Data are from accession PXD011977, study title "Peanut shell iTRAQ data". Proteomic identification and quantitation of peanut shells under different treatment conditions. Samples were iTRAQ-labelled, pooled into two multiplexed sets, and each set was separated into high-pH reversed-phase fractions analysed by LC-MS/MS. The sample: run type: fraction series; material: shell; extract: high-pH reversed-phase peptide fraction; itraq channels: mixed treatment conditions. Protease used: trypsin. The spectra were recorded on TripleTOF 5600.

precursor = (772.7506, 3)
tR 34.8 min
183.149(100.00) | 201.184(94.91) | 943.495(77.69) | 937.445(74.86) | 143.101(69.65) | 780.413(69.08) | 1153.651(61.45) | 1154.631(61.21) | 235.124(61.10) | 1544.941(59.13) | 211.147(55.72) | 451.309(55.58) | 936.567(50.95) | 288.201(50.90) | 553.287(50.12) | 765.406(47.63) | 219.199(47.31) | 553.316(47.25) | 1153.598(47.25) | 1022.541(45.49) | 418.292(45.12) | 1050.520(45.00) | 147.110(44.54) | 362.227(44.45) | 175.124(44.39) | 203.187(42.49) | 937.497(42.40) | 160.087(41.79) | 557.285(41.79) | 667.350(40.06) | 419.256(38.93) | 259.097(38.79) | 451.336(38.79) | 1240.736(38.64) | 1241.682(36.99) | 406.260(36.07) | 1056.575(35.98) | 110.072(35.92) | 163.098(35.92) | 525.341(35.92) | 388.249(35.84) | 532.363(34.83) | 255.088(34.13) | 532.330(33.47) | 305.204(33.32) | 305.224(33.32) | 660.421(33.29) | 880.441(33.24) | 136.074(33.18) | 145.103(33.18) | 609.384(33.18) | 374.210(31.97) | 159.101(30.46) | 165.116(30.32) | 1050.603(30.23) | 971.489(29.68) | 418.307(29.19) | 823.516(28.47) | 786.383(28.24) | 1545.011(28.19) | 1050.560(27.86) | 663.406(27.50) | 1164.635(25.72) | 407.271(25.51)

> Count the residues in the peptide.
Residues: 18.

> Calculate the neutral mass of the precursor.
By the relation M = (m/z − 1.00728) × 3, M is 2315.230 Da.

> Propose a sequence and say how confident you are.
[+304.2054]-TFPDDGLLPIYINPHSGR (99%)

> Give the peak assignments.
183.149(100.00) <?> | 201.184(94.91) <?> | 943.495(77.69) <?> | 937.445(74.86) <b6> | 143.101(69.65) <?> | 780.413(69.08) <y7> | 1153.651(61.45) <?> | 1154.631(61.21) <?> | 235.124(61.10) <?> | 1544.941(59.13) <?> | 211.147(55.72) <?> | 451.309(55.58) <?> | 936.567(50.95) <?> | 288.201(50.90) <?> | 553.287(50.12) <y5> | 765.406(47.63) <b4> | 219.199(47.31) <?> | 553.316(47.25) <?> | 1153.598(47.25) <y10> | 1022.541(45.49) <a7> | 418.292(45.12) <?> | 1050.520(45.00) <?> | 147.110(44.54) <?> | 362.227(44.45) <?> | 175.124(44.39) <?> | 203.187(42.49) <?> | 937.497(42.40) <?> | 160.087(41.79) <y3++> | 557.285(41.79) <?> | 667.350(40.06) <?> | 419.256(38.93) <?> | 259.097(38.79) <?> | 451.336(38.79) <?> | 1240.736(38.64) <?> | 1241.682(36.99) <?> | 406.260(36.07) <b1> | 1056.575(35.98) <y9> | 110.072(35.92) <H immonium> | 163.098(35.92) <?> | 525.341(35.92) <a2> | 388.249(35.84) <?> | 532.363(34.83) <?> | 255.088(34.13) <?> | 532.330(33.47) <?> | 305.204(33.32) <?> | 305.224(33.32) <?> | 660.421(33.29) <?> | 880.441(33.24) <b5> | 136.074(33.18) <Y immonium> | 145.103(33.18) <?> | 609.384(33.18) <?> | 374.210(31.97) <PIY internal> | 159.101(30.46) <?> | 165.116(30.32) <?> | 1050.603(30.23) <?> | 971.489(29.68) <?> | 418.307(29.19) <?> | 823.516(28.47) <?> | 786.383(28.24) <?> | 1545.011(28.19) <?> | 1050.560(27.86) <b7> | 663.406(27.50) <?> | 1164.635(25.72) <?> | 407.271(25.51) <?>

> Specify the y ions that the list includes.
y3, y5, y7, y9 and y10.

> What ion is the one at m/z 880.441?
That peak, m/z 880.441, is b5: the first 5 residues (TFPDD), charge 1+.

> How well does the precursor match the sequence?
m/z calculated: 772.7478. Resulting error: +3.6 ppm.